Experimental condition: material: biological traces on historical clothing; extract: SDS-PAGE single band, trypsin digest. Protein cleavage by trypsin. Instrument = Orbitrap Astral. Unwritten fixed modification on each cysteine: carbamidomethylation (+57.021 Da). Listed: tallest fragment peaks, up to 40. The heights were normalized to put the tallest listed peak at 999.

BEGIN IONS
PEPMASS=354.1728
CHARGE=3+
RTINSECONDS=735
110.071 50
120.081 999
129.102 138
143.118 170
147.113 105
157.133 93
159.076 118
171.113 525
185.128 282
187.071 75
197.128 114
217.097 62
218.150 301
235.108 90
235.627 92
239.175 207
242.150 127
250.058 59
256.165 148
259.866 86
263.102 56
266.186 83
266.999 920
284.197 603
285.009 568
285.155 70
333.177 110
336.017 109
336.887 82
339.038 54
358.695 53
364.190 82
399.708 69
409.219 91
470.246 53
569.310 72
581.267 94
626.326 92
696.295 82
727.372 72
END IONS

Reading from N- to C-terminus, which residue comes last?
Residue: lysine (K).

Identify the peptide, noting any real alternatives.
FDATGHVDAK
How sure: 99%

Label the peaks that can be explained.
120.081  immonium F
218.150  y2
129.102  y1-H2O
333.177  y3
147.113  y1
626.326  y6
235.108  a2
364.190  y7 2+
727.372  y7
285.155  y5 2+
399.708  y8 2+
263.102  b2
110.071  immonium H

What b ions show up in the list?
b2.

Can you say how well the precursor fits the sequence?
Calculated m/z: 354.1735; error: -1.8 ppm.